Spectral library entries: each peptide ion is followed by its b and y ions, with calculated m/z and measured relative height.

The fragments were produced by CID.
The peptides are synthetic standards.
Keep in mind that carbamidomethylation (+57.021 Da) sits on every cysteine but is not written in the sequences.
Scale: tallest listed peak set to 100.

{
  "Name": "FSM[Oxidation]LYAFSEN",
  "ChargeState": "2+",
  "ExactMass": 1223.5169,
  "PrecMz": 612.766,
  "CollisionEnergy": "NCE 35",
  "mz_values": [262.103,349.135,382.143,495.227,496.204,567.241,658.291,729.328,730.304,843.388,876.396,963.428,1092.471],
  "intensity_values": [2.0,39.0,4.0,15.0,95.0,76.0,72.0,100.0,44.0,5.0,86.0,5.0,14.0],
  "assignment": ["y2","y3","b3","b4","y4","y5","b5","b6","y6","y7","b7","b8","b9"]
}

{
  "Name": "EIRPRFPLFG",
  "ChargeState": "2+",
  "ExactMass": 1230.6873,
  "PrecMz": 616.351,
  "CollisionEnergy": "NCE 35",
  "mz_values": [223.108,326.698,399.235,400.232,433.245,495.288,496.288,505.301,551.830,578.835,580.313,833.467],
  "intensity_values": [2.0,2.0,3.0,1.0,2.0,2.0,1.0,3.0,100.0,6.0,2.0,15.0],
  "assignment": ["y2","b5++","b3","b6++","y4","y8++","b4","b8++","y9++","b9++","y5","y7"]
}

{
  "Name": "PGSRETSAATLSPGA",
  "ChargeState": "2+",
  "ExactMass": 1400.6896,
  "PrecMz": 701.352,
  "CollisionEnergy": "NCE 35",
  "mz_values": [331.161,429.209,444.245,479.733,527.257,536.275,545.293,579.791,580.799,616.330,628.305,652.826,656.828,687.367,786.374,857.411,875.447,958.459,1071.543,1158.575,1160.591],
  "intensity_values": [41.0,1.0,7.0,5.0,11.0,5.0,3.0,3.0,1.0,3.0,2.0,3.0,2.0,1.0,6.0,9.0,6.0,9.0,100.0,5.0,2.0],
  "assignment": ["y4","b9++","y5","b10++","b5","b11++","y6","b12++","y12++","y7","b6","y14++","b14++","y8","b8","b9","y10","b10","b11","b12","y12"]
}